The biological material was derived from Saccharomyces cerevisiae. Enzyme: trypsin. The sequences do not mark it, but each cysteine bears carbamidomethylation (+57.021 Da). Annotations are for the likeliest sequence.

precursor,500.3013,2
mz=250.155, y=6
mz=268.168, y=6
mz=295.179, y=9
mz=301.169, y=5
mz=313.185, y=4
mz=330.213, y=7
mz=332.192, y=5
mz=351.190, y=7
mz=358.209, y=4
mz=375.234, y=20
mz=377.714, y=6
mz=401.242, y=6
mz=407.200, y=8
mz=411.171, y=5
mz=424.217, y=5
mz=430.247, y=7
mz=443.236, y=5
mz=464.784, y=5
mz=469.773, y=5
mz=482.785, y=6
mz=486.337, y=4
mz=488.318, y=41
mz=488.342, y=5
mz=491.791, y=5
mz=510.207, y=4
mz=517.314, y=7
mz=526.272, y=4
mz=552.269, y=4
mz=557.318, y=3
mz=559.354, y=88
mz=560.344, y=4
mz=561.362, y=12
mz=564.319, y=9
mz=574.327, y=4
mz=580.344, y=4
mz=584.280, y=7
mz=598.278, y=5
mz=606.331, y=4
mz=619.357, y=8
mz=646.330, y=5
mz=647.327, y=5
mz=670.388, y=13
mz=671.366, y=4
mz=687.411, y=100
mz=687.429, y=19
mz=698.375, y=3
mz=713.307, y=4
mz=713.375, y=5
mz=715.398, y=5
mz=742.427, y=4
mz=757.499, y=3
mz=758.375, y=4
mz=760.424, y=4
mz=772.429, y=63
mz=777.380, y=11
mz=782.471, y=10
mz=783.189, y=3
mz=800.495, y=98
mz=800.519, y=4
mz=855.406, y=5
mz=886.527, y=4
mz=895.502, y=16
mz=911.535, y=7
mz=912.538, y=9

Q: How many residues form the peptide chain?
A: The peptide has 9 residues.

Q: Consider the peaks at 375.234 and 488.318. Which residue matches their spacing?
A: Here the gap is 113.084, a match for leucine or isoleucine (L/I) with its residue mass of 113.084.

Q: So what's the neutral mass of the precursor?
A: It comes to 998.588 Da, via (m/z − 1.00728) × 2.

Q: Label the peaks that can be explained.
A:
| m/z | ion |
|---|---|
| 375.23 | y3 |
| 488.32 | y4 |
| 559.35 | y5 |
| 687.41 | y6 |
| 800.50 | y7 |
| 464.78 | y8(2+) |
| 313.19 | b3 |
| 358.21 | y3-NH3 |
| 670.39 | y6-NH3 |
| 911.54 | y8-NH3 |
| 295.18 | b3-H2O |
| 424.22 | b4-NH3 |

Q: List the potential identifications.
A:
- AQLQAISLR - 99%

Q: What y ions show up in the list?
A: y3, y4, y5, y6, y7 and y8.

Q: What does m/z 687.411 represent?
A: The annotation at m/z 687.411 is y6, which stands for the last 6 residues (QAISLR), charge 1+.